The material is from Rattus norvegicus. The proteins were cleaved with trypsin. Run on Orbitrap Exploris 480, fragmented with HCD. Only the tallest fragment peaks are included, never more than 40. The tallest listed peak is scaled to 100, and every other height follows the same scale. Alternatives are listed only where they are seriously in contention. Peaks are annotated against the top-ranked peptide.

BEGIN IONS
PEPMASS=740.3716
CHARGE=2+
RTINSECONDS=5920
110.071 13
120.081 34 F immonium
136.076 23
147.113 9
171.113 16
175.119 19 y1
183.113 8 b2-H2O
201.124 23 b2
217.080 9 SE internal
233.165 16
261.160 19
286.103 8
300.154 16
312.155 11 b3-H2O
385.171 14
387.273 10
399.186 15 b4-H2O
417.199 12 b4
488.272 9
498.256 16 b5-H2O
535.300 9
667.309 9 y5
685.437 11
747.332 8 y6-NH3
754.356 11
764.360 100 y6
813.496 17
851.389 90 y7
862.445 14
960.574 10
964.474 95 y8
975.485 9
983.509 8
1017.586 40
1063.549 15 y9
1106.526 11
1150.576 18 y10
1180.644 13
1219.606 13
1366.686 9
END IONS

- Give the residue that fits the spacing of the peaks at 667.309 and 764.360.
  Gap: 97.051 | Match: proline (P) | Residue mass: 97.053

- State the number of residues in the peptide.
  13 residues long.

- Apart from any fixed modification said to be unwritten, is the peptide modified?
  The answer is yes: methylthio (MMTS) blocking on C10.

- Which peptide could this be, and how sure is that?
  LSESVLSPPC(mmts)FVR
ID confidence: secure
Further peaks fit a co-eluting peptide: LGEYGFQNALIVR [z=2] - 171.11 [b2] | 300.15 [b3] | 387.27 [y3] | 685.44 [y6] | 813.50 [y7] | 1017.59 [y9] | 1180.64 [y10]